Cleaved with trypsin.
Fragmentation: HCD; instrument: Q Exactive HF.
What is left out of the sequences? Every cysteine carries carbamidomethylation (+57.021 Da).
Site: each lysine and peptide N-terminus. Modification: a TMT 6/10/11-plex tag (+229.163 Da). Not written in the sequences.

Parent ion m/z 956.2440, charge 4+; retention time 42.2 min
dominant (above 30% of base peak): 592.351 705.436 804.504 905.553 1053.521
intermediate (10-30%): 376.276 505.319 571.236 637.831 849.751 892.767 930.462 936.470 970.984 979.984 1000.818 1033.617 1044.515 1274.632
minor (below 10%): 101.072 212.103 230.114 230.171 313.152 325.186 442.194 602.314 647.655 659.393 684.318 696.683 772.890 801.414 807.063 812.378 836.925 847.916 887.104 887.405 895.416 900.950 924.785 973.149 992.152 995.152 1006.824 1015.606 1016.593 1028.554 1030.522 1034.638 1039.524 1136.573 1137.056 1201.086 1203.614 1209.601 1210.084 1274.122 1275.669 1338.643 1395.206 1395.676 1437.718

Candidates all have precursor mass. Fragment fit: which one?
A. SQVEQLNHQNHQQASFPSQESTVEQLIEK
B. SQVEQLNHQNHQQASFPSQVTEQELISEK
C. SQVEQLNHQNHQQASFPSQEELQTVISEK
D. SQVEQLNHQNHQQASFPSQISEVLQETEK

Choose C, SQVEQLNHQNHQQASFPSQEELQTVISEK. The counts of b and y ions that match are 12 for A, 12 for B, 22 for C and 10 for D.

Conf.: secure
Interpreted peaks: 705.436 [y4], 592.351 [y3], 1053.521 [b16(2+)], 905.553 [y6], 804.504 [y5], 892.767 [b21(3+)], 1044.515 [b16-H2O(2+)], 505.319 [y2], 376.276 [y1], 936.470 [b14(2+)], 1033.617 [y7], 571.236 [internal PSQEE], 1274.632 [b20(2+)+i], 979.984 [b15(2+)], 970.984 [b15-H2O(2+)], 930.462 [b22(3+)], 849.751 [b20(3+)], 900.950 [b13(2+)], 442.194 [internal PSQE], 836.925 [b12(2+)], 1338.643 [b21(2+)], 684.318 [internal PSQEEL], 973.149 [b23(3+)], 230.171 [cleaved tag], 212.103 [internal QT-H2O], 772.890 [b11(2+)], 1274.122 [b20(2+)], 1209.601 [b19(2+)], 313.152 [internal PSQ], 101.072 [imm(Q)], 1006.824 [b24(3+)], 1275.669 [b9-H2O], 1136.573 [b18-H2O(2+)], 1016.593 [y7-NH3], 1137.056 [b18-NH3(2+)], 230.114 [internal QT], 1015.606 [y7-H2O], 1028.554 [b7], 1201.086 [b19-NH3(2+)]